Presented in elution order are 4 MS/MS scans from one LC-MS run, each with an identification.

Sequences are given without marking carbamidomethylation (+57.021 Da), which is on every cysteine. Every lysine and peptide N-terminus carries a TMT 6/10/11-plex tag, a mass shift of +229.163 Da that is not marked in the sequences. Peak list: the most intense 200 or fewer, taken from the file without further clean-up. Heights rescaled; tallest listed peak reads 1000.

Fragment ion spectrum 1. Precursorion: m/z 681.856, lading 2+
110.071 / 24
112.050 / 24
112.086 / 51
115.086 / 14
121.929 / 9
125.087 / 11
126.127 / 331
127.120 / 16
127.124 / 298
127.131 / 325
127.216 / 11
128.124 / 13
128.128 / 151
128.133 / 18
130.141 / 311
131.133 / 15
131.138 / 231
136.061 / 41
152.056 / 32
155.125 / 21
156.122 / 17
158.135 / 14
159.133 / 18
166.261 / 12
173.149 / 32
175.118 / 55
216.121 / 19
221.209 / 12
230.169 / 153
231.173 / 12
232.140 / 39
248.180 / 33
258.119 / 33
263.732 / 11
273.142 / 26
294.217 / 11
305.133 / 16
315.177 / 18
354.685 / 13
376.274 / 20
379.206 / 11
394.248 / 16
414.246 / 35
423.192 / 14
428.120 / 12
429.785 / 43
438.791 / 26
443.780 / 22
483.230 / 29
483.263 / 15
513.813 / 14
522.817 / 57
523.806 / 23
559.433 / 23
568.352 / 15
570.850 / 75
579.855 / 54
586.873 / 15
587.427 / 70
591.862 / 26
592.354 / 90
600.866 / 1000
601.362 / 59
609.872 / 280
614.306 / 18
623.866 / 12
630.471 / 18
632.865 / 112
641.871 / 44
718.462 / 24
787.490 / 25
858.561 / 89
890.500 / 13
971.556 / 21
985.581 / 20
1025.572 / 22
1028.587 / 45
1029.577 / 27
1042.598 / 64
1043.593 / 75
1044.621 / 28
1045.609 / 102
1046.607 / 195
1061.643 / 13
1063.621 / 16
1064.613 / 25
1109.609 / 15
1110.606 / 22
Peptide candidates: {"KMS(ph)VM(ox)GR": 0.90}
Assignments:
mz,ion
175.118,y1
232.140,y2
587.427,b1
718.462,b2
315.177,y3-CH4SO
414.246,y4-CH4SO
787.490,b3-H3PO4
443.780,b4-H3PO4++
559.433,a1
632.865,parent-H3PO4++
112.086,immonium R-NH3
230.169,cleaved tag
126.127,tag reporter
127.120,tag reporter
127.124,tag reporter
127.131,tag reporter
128.124,tag reporter
128.128,tag reporter
128.133,tag reporter
130.141,tag reporter
131.133,tag reporter
131.138,tag reporter
231.173,cleaved tag 13C

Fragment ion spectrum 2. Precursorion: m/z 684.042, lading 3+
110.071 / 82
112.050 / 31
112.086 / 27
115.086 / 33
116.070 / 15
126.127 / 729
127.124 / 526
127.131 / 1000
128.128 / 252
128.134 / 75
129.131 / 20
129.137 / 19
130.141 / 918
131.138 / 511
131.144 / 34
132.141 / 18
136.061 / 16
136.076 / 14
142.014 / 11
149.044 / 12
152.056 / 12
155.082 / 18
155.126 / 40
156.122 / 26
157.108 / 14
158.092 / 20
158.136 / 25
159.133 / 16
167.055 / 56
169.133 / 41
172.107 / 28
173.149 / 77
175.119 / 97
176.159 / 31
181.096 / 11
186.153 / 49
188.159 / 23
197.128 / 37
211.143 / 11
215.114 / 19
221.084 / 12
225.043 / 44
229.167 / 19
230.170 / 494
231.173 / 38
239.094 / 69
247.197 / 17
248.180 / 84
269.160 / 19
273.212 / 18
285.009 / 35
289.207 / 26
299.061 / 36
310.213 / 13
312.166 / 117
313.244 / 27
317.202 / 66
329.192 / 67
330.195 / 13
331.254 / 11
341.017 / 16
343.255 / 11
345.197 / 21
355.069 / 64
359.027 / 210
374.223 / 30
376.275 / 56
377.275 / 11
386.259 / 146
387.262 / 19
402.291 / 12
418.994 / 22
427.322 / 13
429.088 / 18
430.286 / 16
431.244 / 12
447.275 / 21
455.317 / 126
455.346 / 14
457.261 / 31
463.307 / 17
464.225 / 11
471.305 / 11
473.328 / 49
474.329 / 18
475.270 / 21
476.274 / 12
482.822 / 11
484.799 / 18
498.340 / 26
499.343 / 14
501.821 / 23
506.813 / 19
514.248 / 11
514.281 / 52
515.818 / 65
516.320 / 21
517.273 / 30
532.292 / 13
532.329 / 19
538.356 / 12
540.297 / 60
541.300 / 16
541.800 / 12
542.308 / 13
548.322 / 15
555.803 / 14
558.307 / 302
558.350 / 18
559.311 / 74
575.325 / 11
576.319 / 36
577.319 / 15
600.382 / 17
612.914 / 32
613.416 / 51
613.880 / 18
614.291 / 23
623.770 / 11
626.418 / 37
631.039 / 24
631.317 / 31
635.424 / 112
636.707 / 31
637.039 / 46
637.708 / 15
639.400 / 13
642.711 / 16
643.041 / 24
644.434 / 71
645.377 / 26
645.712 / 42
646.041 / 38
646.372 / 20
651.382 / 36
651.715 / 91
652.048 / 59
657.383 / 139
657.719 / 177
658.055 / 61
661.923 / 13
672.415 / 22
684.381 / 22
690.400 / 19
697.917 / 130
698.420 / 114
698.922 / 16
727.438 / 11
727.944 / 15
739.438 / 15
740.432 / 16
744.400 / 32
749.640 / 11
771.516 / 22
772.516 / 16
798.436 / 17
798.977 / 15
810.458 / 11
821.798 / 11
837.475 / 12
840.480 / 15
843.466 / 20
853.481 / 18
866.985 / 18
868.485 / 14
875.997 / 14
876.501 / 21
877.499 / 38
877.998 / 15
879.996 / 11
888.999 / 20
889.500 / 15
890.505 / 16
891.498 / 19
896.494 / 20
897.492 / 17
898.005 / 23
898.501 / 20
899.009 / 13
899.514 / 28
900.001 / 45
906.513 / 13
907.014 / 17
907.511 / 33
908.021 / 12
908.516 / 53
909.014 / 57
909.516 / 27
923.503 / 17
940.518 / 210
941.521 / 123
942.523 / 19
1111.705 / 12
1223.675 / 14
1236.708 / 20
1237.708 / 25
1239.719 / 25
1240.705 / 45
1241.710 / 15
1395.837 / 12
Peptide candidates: {"SGTT(ph)PKPVINSTPGR": 0.98}
Assignments:
mz,ion
175.119,y1
329.192,y3
517.273,y5
631.317,y6
744.400,y7
843.466,y8
940.518,y9
697.917,y11++
317.202,b1
374.223,b2
475.270,b3
555.803,b6++
157.108,y1-H2O
158.092,y1-NH3
215.114,y2-NH3
312.166,y3-NH3
614.291,y6-NH3
923.503,y9-NH3
739.438,y12-H3PO4++
457.261,b3-H2O
558.307,b4-H3PO4
506.813,b6-H3PO4++
289.207,a1
447.275,a3
651.382,parent-H3PO4+++
310.213,int PVI
112.086,immonium R-NH3
230.170,cleaved tag
126.127,tag reporter
127.124,tag reporter
127.131,tag reporter
128.128,tag reporter
128.134,tag reporter
129.131,tag reporter
129.137,tag reporter
130.141,tag reporter
131.138,tag reporter
131.144,tag reporter
132.141,tag reporter 13C
231.173,cleaved tag 13C
330.195,y3 13C
476.274,b3 13C
559.311,b4-H3PO4 13C
698.420,y11++ 13C
698.922,y11++ 13C2
941.521,y9 13C
942.523,y9 13C2

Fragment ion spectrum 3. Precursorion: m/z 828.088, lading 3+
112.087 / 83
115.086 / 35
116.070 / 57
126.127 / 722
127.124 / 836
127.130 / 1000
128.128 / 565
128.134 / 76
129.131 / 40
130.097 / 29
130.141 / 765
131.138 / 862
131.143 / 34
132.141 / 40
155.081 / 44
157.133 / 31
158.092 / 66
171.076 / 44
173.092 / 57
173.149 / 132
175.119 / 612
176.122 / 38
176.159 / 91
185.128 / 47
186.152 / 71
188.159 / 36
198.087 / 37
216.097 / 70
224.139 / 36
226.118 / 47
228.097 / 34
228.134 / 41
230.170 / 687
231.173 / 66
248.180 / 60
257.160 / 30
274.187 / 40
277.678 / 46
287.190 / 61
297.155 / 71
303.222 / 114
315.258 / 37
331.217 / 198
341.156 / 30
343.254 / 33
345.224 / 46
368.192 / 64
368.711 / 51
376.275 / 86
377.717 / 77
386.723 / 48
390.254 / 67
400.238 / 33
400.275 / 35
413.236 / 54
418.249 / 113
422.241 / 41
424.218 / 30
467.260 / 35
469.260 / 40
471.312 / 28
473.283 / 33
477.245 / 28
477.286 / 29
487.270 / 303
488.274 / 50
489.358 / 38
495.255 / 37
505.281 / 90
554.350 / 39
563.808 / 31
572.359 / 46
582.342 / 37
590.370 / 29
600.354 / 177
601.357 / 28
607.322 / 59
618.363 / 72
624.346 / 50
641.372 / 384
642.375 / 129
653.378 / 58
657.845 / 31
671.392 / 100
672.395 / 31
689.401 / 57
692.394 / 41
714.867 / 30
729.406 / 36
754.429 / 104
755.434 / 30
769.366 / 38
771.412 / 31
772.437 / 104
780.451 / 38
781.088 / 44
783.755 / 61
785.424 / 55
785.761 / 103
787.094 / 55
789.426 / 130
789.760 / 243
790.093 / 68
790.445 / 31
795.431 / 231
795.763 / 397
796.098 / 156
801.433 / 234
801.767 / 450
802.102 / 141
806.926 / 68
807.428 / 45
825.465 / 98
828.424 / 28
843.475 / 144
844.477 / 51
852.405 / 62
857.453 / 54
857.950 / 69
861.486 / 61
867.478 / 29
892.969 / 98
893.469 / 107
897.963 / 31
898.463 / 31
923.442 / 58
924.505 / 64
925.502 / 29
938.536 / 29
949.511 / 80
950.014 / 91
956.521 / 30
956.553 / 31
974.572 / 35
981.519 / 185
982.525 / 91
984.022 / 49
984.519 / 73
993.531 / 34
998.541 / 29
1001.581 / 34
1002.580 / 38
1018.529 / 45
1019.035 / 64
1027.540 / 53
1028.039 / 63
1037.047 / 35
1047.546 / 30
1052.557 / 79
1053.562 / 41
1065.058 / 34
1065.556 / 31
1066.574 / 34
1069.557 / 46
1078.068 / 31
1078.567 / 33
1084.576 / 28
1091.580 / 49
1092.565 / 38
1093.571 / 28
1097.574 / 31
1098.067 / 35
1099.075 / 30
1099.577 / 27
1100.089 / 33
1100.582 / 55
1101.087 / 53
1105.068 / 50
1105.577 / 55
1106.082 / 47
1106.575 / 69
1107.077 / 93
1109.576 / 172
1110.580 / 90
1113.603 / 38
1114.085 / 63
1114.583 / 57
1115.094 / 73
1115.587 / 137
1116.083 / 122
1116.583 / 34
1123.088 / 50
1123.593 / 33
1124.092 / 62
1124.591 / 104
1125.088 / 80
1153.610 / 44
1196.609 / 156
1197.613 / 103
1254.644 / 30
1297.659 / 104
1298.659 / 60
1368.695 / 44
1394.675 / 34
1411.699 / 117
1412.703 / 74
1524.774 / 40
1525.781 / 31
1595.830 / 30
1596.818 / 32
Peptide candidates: {"TSS(ph)IATALNTSGAGGSRPAQAVR": 0.85}
Assignments:
mz,ion
175.119,y1
274.187,y2
345.224,y3
473.283,y4
641.372,y6
998.541,y10
563.808,y12++
607.322,y13++
657.845,y14++
714.867,y15++
771.412,y16++
806.926,y17++
857.453,y18++
892.969,y19++
949.511,y20++
331.217,b1
418.249,b2
769.366,b5
158.092,y1-NH3
257.160,y2-NH3
624.346,y6-NH3
780.451,y7-NH3
867.478,y8-NH3
924.505,y9-NH3
981.519,y10-NH3
1052.557,y11-NH3
1109.576,y12-NH3
1196.609,y13-NH3
1297.659,y14-NH3
1411.699,y15-NH3
1524.774,y16-NH3
1595.830,y17-NH3
984.022,y21-H3PO4++
1027.540,y22-H3PO4++
400.238,b2-H2O
487.270,b3-H3PO4
600.354,b4-H3PO4
671.392,b5-H3PO4
772.437,b6-H3PO4
852.405,b6-H2O
843.475,b7-H3PO4
923.442,b7-H2O
956.553,b8-H3PO4
303.222,a1
390.254,a2
795.431,parent-H3PO4+++
155.081,int AT-H2O
157.133,int IA-CO
173.092,int AT
185.128,int IA
198.087,int NT-H2O
216.097,int NT
228.134,int LN
297.155,int PAQ
368.192,int PAQA
467.260,int PAQAV
112.087,immonium R-NH3
230.170,cleaved tag
126.127,tag reporter
127.124,tag reporter
127.130,tag reporter
128.128,tag reporter
128.134,tag reporter
129.131,tag reporter
130.141,tag reporter
131.138,tag reporter
131.143,tag reporter
132.141,tag reporter 13C
176.122,y1 13C
231.173,cleaved tag 13C
488.274,b3-H3PO4 13C
601.357,b4-H3PO4 13C
642.375,y6 13C
672.395,b5-H3PO4 13C
795.763,parent-H3PO4+++ 13C
796.098,parent-H3PO4+++ 13C2
807.428,y17++ 13C
844.477,b7-H3PO4 13C
857.950,y18++ 13C
893.469,y19++ 13C
925.502,y9-NH3 13C
950.014,y20++ 13C
982.525,y10-NH3 13C
984.519,y21-H3PO4++ 13C
1028.039,y22-H3PO4++ 13C
1053.562,y11-NH3 13C
1110.580,y12-NH3 13C
1197.613,y13-NH3 13C
1298.659,y14-NH3 13C
1412.703,y15-NH3 13C
1525.781,y16-NH3 13C

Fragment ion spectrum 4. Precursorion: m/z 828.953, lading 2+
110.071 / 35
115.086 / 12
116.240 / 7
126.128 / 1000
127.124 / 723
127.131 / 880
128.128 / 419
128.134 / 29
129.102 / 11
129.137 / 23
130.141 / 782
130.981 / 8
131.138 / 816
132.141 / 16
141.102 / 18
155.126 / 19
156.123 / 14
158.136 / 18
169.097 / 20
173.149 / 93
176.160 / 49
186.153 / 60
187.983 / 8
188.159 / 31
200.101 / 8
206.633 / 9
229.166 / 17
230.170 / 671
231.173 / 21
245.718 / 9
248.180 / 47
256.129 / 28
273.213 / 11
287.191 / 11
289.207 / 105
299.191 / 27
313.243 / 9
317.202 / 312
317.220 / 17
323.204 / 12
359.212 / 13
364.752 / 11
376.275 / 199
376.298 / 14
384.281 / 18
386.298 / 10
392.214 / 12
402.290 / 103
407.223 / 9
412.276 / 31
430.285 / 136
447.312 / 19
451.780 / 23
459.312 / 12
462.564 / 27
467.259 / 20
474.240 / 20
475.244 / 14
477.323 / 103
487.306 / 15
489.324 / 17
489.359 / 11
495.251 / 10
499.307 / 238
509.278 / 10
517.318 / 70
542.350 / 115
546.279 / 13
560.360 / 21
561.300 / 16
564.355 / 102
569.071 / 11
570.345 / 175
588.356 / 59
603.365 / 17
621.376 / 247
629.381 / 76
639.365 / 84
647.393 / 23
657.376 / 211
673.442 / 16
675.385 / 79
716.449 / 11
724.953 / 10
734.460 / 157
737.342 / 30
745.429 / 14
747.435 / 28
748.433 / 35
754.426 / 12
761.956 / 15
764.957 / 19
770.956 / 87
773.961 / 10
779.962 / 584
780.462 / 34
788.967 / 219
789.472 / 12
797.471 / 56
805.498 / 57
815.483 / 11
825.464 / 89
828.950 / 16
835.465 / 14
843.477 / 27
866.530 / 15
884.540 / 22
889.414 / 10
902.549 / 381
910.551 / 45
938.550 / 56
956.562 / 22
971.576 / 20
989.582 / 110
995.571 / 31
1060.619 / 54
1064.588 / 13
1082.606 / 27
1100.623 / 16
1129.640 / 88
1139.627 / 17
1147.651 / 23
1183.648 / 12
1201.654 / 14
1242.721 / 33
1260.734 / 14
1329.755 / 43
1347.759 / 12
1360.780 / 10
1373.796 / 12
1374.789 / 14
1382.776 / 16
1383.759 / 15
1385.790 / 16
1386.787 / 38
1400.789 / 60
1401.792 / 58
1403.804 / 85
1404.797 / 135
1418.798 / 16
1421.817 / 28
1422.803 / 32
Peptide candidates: {"SLS(ph)ASPALGSTK": 0.85, "SLSAS(ph)PALGSTK": 0.15}
Positional isomers that this scan does not fully resolve.
Assignments (first sequence):
mz,ion
376.275,y1
477.323,y2
564.355,y3
621.376,y4
734.460,y5
805.498,y6
902.549,y7
451.780,y7++
989.582,y8
1060.619,y9
317.202,b1
430.285,b2
459.312,y2-H2O
603.365,y4-H2O
716.449,y5-H2O
884.540,y7-H2O
971.576,y8-H2O
1129.640,y10-H3PO4
1242.721,y11-H3PO4
412.276,b2-H2O
499.307,b3-H3PO4
570.345,b4-H3PO4
657.376,b5-H3PO4
737.342,b5-H2O
754.426,b6-H3PO4
825.464,b7-H3PO4
938.550,b8-H3PO4
995.571,b9-H3PO4
1082.606,b10-H3PO4
1183.648,b11-H3PO4
289.207,a1
402.290,a2
779.962,parent-H3PO4++
828.950,parent++
141.102,int PA-CO
169.097,int PA
256.129,int ASP
230.170,cleaved tag
126.128,tag reporter
127.124,tag reporter
127.131,tag reporter
128.128,tag reporter
128.134,tag reporter
129.137,tag reporter
130.141,tag reporter
131.138,tag reporter
132.141,tag reporter 13C
231.173,cleaved tag 13C
780.462,parent-H3PO4++ 13C

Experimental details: The material is from Homo sapiens. The study asks how pancreatic cancer cells adapt to pharmacologic inhibition of the amino acid transporter LAT1. MIA PaCa-2 cells were treated with the LAT1 inhibitor JPH203, and a second experiment combined it with the AKT inhibitor MK-2206. Each experiment is one TMT-multiplexed set: the phosphoproteomics set was enriched by IMAC and run as several fractions, and the combination set was run as two runs. The protease here was trypsin. The spectra were recorded on Q Exactive.